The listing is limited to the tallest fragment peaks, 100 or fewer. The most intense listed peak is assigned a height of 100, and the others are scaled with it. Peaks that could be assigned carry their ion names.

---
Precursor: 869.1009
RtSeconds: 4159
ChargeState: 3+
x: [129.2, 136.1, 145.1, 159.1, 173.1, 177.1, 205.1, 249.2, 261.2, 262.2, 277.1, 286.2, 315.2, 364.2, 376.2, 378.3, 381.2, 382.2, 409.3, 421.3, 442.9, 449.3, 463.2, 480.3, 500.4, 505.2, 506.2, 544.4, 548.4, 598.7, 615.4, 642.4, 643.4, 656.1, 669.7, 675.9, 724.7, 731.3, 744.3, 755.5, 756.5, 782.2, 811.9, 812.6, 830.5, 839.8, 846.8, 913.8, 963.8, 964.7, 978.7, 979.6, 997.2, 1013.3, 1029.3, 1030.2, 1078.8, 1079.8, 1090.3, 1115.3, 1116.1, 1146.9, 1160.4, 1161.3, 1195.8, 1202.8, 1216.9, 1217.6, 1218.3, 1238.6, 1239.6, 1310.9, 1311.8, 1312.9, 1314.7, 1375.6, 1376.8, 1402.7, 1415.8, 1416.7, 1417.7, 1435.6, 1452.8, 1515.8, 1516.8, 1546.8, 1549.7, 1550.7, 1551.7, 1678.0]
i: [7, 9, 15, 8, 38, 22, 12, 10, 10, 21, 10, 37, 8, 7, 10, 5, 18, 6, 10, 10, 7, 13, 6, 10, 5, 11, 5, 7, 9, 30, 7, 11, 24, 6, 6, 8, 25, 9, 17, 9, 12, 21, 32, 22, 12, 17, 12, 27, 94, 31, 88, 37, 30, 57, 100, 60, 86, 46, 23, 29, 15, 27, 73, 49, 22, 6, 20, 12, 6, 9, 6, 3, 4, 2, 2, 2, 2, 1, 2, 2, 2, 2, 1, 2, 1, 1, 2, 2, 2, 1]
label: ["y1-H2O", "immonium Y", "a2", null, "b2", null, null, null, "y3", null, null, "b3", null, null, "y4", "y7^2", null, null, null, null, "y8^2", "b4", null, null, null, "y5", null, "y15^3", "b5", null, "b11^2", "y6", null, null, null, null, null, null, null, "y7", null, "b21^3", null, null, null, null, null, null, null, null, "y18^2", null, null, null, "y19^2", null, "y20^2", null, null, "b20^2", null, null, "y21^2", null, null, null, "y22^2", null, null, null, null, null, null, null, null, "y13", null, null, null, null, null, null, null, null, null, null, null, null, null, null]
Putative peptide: TALYVTPLDRVTEFGGELHEDGGK as its M+1 isotope
Confidence in the match: very low, 30%
Other candidates: TALYVTPLDR[Deamidated]VTEFGGELHEDGGK (very low, 5%)
Either deamidation, or the instrument picked a heavier isotope.
Measured neutral mass: 2604.281 Da (M+1 peak)

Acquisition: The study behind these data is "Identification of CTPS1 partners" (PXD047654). The sample was taken from Homo sapiens. The sample: strain: HEK293T; material: cells; extract: GFP-Trap immunoprecipitate, on-bead tryptic digest. Proteins were digested with trypsin. How were the spectra acquired? On Orbitrap Fusion, using HCD. MS2 resolution: low (0.5 m/z tolerance).